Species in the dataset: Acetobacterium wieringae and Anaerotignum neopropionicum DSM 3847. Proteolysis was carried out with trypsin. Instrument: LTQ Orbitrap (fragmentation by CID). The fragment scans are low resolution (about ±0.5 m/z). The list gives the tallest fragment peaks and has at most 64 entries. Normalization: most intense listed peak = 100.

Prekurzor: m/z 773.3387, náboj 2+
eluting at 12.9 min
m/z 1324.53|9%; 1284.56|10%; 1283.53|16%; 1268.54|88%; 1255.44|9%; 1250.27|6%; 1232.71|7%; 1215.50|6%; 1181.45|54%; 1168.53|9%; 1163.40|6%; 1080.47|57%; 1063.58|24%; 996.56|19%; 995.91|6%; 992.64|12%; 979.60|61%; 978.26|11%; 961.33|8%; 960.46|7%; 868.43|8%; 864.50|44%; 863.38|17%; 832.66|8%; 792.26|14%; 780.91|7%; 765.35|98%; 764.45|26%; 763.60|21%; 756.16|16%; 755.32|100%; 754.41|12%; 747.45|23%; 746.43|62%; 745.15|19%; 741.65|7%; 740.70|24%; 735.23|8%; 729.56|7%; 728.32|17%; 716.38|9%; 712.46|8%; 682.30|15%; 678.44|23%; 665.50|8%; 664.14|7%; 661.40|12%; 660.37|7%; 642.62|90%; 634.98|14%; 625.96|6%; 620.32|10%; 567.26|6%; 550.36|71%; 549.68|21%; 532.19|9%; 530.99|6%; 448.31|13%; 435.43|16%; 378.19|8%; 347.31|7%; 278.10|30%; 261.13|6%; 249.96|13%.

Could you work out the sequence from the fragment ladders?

Neutral mass 1544.663 Da (precursor m/z 773.3387, 2+).

y series | from C-terminus | start H2O + H+ (19.018):
y? 378.19: +359.17 = residues not identified by this step
y? 435.43: +57.24 = G
y? 550.36: +114.93 = D
y? 678.44: +128.08 = K/Q
y? 765.35: +86.91 = S
y? 864.50: +99.15 = V
y? 979.60: +115.10 = D
y? 1080.47: +100.87 = T
y? 1181.45: +100.98 = T
y? 1268.54: +87.09 = S
Beyond the last y ion, up to the whole peptide (MH+): 277.13 = a gap, perhaps N + Y

Start at 1.007 (a proton) and follow the b series from the N-terminus:
b2 278.10: +277.09 = a gap, perhaps N + Y
b? 567.26: +289.16 = a gap, perhaps C(+57.02) + E
b? 682.30: +115.04 = D
b? 868.43: +186.13 = a gap, perhaps W, or A + D, or E + G, or S + V
b? 996.56: +128.13 = K/Q
b? 1168.53: +171.97 = a gap, perhaps A + T, or D + G
b? 1255.44: +86.91 = S
Interval from the last b ion to the full peptide (MH+ less H2O): 272.22 = residues not identified by this step

Result: <277.09>STTDVS(K/Q)DGS<272.22>, incomplete where a mass is shown.

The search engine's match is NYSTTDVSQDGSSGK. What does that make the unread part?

NY weighs 277.106, for the gap of 277.09.
SGK weighs 272.148, for the gap of 272.22.
The peptide's calculated mass is 1544.659 Da.

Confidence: high
Ion assignments: 378.19 -> y4 | 435.43 -> y5 | 550.36 -> y6 | 678.44 -> y7 | 765.35 -> y8 | 864.50 -> y9 | 979.60 -> y10 | 1080.47 -> y11 | 1181.45 -> y12 | 1268.54 -> y13 | 634.98 -> y13 2+ | 716.38 -> y14 2+ | 278.10 -> b2 | 567.26 -> b5 | 682.30 -> b6 | 868.43 -> b8 | 996.56 -> b9 | 1168.53 -> b11 | 1255.44 -> b12 | 660.37 -> y7-H2O | 661.40 -> y7-NH3 | 961.33 -> y10-H2O | 1063.58 -> y11-NH3 | 625.96 -> y13-H2O 2+ | 261.13 -> b2-NH3 | 347.31 -> b3-H2O | 448.31 -> b4-H2O | 665.50 -> b6-NH3 | 1324.53 -> b13-H2O